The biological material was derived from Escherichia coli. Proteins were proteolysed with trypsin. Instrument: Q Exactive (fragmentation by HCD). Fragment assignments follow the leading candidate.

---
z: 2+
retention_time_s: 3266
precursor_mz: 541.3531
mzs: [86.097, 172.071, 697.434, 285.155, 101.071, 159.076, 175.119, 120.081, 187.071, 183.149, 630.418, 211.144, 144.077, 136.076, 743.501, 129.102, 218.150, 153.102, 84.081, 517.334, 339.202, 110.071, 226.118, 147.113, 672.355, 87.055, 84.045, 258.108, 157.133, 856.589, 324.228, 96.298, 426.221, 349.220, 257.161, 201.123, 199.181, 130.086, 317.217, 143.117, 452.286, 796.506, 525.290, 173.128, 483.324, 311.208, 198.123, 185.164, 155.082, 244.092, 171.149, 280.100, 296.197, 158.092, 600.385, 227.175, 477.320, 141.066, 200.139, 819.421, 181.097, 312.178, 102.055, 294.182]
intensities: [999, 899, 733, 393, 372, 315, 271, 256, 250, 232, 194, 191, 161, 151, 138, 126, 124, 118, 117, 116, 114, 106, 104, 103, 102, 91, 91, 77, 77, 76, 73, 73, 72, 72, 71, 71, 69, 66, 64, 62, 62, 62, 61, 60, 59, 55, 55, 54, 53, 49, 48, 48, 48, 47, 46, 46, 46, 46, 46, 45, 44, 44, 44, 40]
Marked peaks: Imm-K-NH3 (84.081); Imm-L/I (86.097); a1 (101.071); y1-H2O (129.102); y1-NH3 (130.086); y1 (147.113); a2 (198.123); y2-H2O (200.139); y2-NH3 (201.123); y2 (218.150); b2 (226.118); a3 (311.208); y3 (317.217); PLI internal (324.228); b3 (339.202); b4 (452.286); y9^2 (477.320); y5 (517.334); y6 (630.418); y7 (743.501); y8 (856.589)
Best match: (+57.02)-APLIITVVAK 85%
Calculated mass: 1080.6907 Da
Share of listed intensity explained: 35%
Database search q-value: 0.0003
Protein match: Putative NAD(P)H nitroreductase YdjA (ydjA, P0ACY2)
Organism: Escherichia coli
Stretches of unproven order: T6-V7